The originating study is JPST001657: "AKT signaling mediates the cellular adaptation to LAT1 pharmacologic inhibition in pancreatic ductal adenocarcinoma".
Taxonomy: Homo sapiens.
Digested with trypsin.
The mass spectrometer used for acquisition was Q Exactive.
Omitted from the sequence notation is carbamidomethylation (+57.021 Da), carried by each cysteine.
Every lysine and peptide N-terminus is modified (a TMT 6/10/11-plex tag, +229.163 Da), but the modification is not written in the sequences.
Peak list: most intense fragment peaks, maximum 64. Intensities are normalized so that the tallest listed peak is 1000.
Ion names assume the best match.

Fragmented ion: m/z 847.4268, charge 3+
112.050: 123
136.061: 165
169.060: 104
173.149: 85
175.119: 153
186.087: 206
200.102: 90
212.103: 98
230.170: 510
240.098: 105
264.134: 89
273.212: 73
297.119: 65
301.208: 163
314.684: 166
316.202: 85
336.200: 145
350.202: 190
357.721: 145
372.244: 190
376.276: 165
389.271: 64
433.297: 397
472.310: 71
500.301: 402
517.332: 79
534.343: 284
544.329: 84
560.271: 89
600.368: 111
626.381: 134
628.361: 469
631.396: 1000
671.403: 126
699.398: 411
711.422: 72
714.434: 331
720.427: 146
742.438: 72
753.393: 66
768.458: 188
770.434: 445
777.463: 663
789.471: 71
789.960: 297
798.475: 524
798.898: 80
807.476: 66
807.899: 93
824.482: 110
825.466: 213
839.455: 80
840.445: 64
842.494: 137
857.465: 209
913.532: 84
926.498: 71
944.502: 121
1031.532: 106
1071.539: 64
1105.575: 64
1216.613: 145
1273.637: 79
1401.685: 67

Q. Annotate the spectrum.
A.
  376.276 y1
  433.297 y2
  534.343 y3
  631.396 y4
  316.202 y4(2+)
  301.208 b1
  372.244 b2
  500.301 b3
  628.361 b4
  699.398 b5
  770.434 b6
  857.465 b7
  944.502 b8
  1031.532 b9
  1216.613 b11
  1273.637 b12
  1401.685 b13
  714.434 y5-98
  357.721 y5-98(2+)
  842.494 y6-98
  913.532 y7-98
  839.455 b7-18
  840.445 b7-17
  273.212 a1
  472.310 a3
  600.368 a4
  671.403 a5
  742.438 a6
  186.087 internal GQ
  200.102 internal AQ
  230.170 intact tag

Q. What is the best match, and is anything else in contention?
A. AAQQAASSSGQGQQAQT[Phospho]PTGK 0.90

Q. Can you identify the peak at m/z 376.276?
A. m/z 376.276 is due to y1, that is, the last residue (K), charge 1+.

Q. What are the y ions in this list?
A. y1, y2, y3 and y4.

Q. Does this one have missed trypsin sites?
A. None.

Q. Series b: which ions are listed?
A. b1, b2, b3, b4, b5, b6, b7, b8, b9, b11, b12 and b13.